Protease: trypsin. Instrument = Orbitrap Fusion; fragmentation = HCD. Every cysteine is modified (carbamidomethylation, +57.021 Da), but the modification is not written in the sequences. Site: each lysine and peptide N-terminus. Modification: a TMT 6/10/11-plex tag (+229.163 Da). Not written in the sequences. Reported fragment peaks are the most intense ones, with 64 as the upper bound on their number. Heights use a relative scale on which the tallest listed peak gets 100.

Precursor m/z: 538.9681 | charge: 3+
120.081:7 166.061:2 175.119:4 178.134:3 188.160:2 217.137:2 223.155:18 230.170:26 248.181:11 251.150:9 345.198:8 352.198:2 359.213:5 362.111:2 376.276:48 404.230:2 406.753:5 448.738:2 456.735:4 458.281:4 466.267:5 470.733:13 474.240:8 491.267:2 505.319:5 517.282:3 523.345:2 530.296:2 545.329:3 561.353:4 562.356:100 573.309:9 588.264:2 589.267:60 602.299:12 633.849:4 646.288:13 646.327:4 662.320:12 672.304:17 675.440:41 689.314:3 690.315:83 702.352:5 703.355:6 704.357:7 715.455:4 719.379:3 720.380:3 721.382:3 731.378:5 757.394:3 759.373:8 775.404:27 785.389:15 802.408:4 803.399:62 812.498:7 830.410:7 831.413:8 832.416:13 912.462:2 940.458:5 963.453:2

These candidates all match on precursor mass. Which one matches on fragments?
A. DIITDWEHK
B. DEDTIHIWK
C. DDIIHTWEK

B, which is DEDTIHIWK. Matches (b and y ions) = 3 for A, 12 for B and 4 for C.

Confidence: 0.99
Annotated peaks: 223.155 is internal IH-CO; 230.170 is cleaved tag; 251.150 is internal IH; 345.198 is b1; 352.198 is internal TIH; 376.276 is y1; 406.753 is y4++; 470.733 is b6++; 474.240 is b2; 545.329 is y2-NH3; 562.356 is y2; 589.267 is b3; 662.320 is a4; 672.304 is b4-H2O; 675.440 is y3; 690.315 is b4; 775.404 is a5; 785.389 is b5-H2O; 803.399 is b5; 812.498 is y4; 912.462 is a6; 940.458 is b6